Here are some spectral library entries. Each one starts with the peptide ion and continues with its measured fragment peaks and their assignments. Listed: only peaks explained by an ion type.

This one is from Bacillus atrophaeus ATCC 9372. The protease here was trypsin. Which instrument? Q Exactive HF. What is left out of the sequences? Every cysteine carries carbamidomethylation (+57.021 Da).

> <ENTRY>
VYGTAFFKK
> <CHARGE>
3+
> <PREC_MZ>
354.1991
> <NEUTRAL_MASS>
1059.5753
#peak_mz	RelativeIntensity	ion
74.061	0.088	y1(2+)
84.081	0.405	K-NH3 immonium
120.081	0.279	F immonium
129.102	0.448	y1-H2O
130.086	0.139	y1-NH3
136.075	1.000	Y immonium
147.113	0.173	y1
235.143	0.192	a2
257.196	0.046	y2-H2O
275.207	0.104	y2
320.698	0.042	y5(2+)
362.210	0.043	y6-H2O(2+)
390.725	0.047	y7-H2O(2+)
422.277	0.116	y3
569.343	0.172	y4
640.380	0.168	y5
741.422	0.070	y6
798.449	0.119	y7
END
Reliability: high, 99%

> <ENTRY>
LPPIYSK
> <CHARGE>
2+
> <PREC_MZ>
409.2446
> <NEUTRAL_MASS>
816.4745
#peak_mz	RelativeIntensity	ion
70.066	1.000	P immonium
84.081	0.074	K-NH3 immonium
86.097	0.697	L/I immonium
101.108	0.012	K immonium
129.102	0.086	y1-H2O
130.086	0.022	y1-NH3
136.076	0.023	Y immonium
147.112	0.066	y1
183.149	0.437	a2
211.144	0.293	b2
216.134	0.027	y2-H2O
234.144	0.063	y2
304.175	0.085	y5(2+)
308.198	0.029	b3
343.696	0.017	y6-H2O(2+)
352.702	0.606	y6(2+)
374.206	0.109	internal PIY
397.208	0.211	y3
461.239	0.034	internal PIYS
510.292	0.055	y4
558.292	0.015	internal PPIYS
589.334	0.020	y5-H2O
607.343	0.339	y5
704.397	0.042	y6
END
Reliability: high, 99%

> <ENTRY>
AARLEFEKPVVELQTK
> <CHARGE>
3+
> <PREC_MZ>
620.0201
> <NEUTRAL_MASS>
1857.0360
#peak_mz	RelativeIntensity	ion
129.102	1.000	y1-H2O
130.086	0.083	y1-NH3
147.113	0.154	y1
169.133	0.283	internal PV-CO
197.128	0.227	internal PV
230.111	0.086	internal QT
230.151	0.049	y2-H2O
248.159	0.085	y2
296.196	0.044	internal PVV
299.181	0.038	b3
325.222	0.041	internal KPV
359.191	0.048	y3-NH3
376.219	0.066	y3
425.239	0.076	internal PVVE
457.270	0.337	y8(2+)
489.298	0.119	y4
521.787	0.143	b9(2+)
541.310	0.182	b5
618.341	0.143	y5
685.374	0.056	b12(2+)
688.379	0.247	b6
717.410	0.490	y6
733.396	0.051	b13-NH3(2+)
816.478	0.169	y7
817.416	0.737	b7
913.535	0.626	y8
945.512	0.676	b8
END
Reliability: high, 99%

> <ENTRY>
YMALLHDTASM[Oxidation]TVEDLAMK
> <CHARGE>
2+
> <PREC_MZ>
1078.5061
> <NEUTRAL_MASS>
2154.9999
#peak_mz	RelativeIntensity	ion
278.151	0.501	y2
295.109	0.542	b2
349.191	0.304	y3
366.146	1.000	b3
462.267	0.403	y4
479.227	0.423	b4
782.839	0.387	y14(2+)
844.390	0.550	b7
1103.504	0.351	b10
1500.689	0.392	y14-CH4SO
END
Reliability: high, 99%